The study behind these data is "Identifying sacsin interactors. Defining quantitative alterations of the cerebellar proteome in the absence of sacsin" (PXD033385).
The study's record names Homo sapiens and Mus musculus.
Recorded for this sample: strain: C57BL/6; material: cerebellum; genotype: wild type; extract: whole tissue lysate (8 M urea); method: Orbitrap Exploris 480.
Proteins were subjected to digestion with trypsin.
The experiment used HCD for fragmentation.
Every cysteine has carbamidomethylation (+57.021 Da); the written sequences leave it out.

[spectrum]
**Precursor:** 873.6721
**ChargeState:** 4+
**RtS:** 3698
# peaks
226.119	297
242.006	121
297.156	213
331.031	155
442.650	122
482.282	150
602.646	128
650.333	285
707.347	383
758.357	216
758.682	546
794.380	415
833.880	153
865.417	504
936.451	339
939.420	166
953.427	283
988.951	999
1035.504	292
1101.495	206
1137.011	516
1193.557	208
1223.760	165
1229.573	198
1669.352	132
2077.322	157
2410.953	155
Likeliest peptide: PRFCQEFQHYPAMGGVAPQALAVAASGPGSSFR
Certainty: 90%
Formula: C155H231N45O44S2; Calculated monoisotopic mass: 3490.6663 Da; Precursor mass error: -2.0 ppm; Bonds covered: 11 of 32; Source protein: Pregnancy zone protein (Pzp, Q61838); Protein positions: 686-718; Organism: Mus musculus; Observed mass: 3490.659 Da; Order not fixed by the main ion series: P1-V16, P18-Q19, P28-R33
Identified fragments: 650.333 is y6, 707.347 is y7, 794.380 is y8, 865.417 is y9, 936.451 is y10, 1035.504 is y11, 953.427 is b16++, 988.951 is b17++, 1101.495 is b19++, 1137.011 is b20++, 758.357 is b20+++, 1193.557 is b21++, 226.119 is internal-PQ, 297.156 is internal-APQ